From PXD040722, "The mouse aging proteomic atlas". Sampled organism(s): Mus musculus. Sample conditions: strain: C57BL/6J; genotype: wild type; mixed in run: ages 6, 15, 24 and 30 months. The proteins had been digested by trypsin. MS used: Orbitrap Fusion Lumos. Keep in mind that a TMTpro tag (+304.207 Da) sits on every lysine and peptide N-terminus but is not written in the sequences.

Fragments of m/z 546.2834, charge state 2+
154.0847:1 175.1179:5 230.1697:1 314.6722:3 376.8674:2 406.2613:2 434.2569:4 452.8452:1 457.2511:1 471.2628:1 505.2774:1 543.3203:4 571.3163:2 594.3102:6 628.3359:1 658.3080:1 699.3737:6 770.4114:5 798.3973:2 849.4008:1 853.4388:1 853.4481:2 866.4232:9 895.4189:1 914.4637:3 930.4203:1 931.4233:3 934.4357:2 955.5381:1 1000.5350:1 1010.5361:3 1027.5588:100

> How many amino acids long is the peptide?
A total of 7 residues.

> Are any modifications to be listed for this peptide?
Yes, the following: oxidation on M6.

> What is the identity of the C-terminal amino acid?
Arginine, written R.

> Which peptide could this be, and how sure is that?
{"EHGAAM(+15.99)R": "99%"}

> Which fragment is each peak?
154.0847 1 unassigned
175.1179 5 y_1
230.1697 1 unassigned
314.6722 3 unassigned
376.8674 2 unassigned
406.2613 2 a_1
434.2569 4 b_1
452.8452 1 unassigned
457.2511 1 y_5-CH4SO
471.2628 1 unassigned
505.2774 1 unassigned
543.3203 4 a_2
571.3163 2 b_2
594.3102 6 y_6-CH4SO
628.3359 1 b_3
658.3080 1 y_6
699.3737 6 b_4
770.4114 5 b_5
798.3973 2 unassigned
849.4008 1 unassigned
853.4388 1 unassigned
853.4481 2 b_6-CH4SO
866.4232 9 unassigned
895.4189 1 unassigned
914.4637 3 unassigned
930.4203 1 unassigned
931.4233 3 unassigned
934.4357 2 unassigned
955.5381 1 unassigned
1000.5350 1 unassigned
1010.5361 3 unassigned
1027.5588 100 unassigned

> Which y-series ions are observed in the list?
y1 and y6.

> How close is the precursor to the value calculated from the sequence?
Expected m/z 546.2830; deviation +0.8 ppm.